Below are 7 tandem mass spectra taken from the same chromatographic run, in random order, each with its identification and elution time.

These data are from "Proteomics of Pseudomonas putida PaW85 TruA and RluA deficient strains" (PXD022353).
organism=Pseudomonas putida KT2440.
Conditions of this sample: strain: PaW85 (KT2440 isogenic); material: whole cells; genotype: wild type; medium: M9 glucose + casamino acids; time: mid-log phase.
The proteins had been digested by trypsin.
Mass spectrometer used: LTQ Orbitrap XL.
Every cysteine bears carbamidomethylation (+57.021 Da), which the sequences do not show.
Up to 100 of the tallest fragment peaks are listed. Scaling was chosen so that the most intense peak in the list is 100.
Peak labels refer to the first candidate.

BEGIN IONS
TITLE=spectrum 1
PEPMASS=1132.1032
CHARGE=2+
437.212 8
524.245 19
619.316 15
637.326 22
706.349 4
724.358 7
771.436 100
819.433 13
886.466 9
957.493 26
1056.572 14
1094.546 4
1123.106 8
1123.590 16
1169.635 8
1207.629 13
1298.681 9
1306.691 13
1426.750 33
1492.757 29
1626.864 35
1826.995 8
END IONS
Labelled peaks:
ion	m/z
y7+	771.436
y15+	1626.864
y13+	1426.750
b14+	1492.757
y9+	957.493
b6+	637.326
b5+	524.245
precursor-NH3++	1123.590
b6-H2O+	619.316
y10+	1056.572
b11+	1207.629
b12+	1306.691
b8-H2O+	819.433
y12+	1298.681
y8+	886.466
b4+	437.212
y11+	1169.635
precursor-H2O++	1123.106
y17+	1826.995
b7+	724.358
b10+	1094.546
b7-H2O+	706.349
Best hit: IADHSISIQELVADPVASIER, probability 0.99
tR = 204.4 min

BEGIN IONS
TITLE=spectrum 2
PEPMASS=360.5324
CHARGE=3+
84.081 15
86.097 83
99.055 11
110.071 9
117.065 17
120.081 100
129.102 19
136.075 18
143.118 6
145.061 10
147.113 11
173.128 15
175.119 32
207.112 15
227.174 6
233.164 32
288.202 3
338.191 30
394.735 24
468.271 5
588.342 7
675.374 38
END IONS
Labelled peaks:
ion	m/z
F immonium	120.081
L/I immonium	86.097
y6+	675.374
y1+	175.119
y6++	338.191
y7++	394.735
a2+	117.065
K-NH3 immonium	84.081
b2+	145.061
y5+	588.342
y8++	468.271
y2+	288.202
Best hit: GSFLSGDKLR, probability 0.99
tR = 87.3 min

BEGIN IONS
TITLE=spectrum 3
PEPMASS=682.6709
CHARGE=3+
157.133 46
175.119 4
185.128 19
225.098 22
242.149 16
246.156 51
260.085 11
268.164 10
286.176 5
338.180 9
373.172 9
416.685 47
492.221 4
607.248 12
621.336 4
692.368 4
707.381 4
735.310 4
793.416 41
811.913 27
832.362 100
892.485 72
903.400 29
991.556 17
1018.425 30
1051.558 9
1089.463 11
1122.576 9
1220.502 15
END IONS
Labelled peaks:
ion	m/z
y7+	832.362
y2+	246.156
y7++	416.685
a2+	157.133
y9+	1018.425
y8+	903.400
b2+	185.128
int(LQ)	242.149
y11+	1220.502
y5+	607.248
y10+	1089.463
b3-H2O+	268.164
b3+	286.176
y6+	735.310
y4+	492.221
y1+	175.119
Best hit: AITISVLQMADAPQDMDAR, probability 0.99
tR = 193.6 min

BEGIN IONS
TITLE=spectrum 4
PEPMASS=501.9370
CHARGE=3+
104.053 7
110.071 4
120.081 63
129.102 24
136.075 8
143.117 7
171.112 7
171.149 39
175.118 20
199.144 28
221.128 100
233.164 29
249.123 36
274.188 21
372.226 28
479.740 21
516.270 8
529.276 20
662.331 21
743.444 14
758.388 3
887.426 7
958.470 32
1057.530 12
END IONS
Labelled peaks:
ion	m/z
a2+	221.128
F immonium	120.081
int(VV-CO)	171.149
b2+	249.123
y8+	958.470
int(VV)	199.144
y8++	479.740
y9++	529.276
y1+	175.118
y9+	1057.530
y4+	516.270
y7+	887.426
int(VA-CO)	143.117
int(VA)	171.112
H immonium	110.071
y6+	758.388
Best hit: TFVVVAEELHFGR, probability 0.99
tR = 177.0 min

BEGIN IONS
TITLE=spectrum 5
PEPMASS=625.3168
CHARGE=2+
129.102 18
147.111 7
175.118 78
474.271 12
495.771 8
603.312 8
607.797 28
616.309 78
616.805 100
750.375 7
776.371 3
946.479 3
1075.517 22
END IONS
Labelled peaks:
ion	m/z
precursor-NH3++	616.805
y1+	175.118
precursor-H2O++	616.309
b9+	1075.517
y4+	474.271
y5+	603.312
y6+	750.375
b8+	946.479
b6+	776.371
Best hit: QNTRFEAVER, probability 0.99
tR = 50.2 min

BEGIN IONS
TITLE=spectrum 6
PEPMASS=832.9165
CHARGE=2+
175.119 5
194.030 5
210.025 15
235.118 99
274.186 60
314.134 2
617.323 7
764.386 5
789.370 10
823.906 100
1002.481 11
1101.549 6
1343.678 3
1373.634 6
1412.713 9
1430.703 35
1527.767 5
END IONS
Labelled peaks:
ion	m/z
precursor-H2O++	823.906
b2+	235.118
y2+	274.186
y13+	1430.703
y9+	1002.481
y7+	789.370
y5+	617.323
y10+	1101.549
b13-H2O+	1373.634
y14+	1527.767
y1+	175.119
y14++	764.386
y12+	1343.678
int(PSE)	314.134
Best hit: HPSEIVNVGDEVDVR, probability 0.99
tR = 106.9 min

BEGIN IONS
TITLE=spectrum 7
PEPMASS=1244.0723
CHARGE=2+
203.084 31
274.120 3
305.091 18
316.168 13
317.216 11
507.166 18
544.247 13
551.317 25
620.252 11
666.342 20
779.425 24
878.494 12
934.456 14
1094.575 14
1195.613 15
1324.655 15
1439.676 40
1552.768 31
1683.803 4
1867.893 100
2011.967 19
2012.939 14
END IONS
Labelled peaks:
ion	m/z
y17+	1867.893
y13+	1439.676
y14+	1552.768
b2+	203.084
y5+	551.317
y7+	779.425
y6+	666.342
y19+	2011.967
int(CGS)	305.091
y11+	1195.613
y12+	1324.655
y17++	934.456
y10+	1094.575
b3+	316.168
y8+	878.494
y3+	317.216
b6+	620.252
y15+	1683.803
int(IC)	274.120
Best hit: AMICGSPSMLDETSEVLDSFGLK, probability 0.99
tR = 258.6 min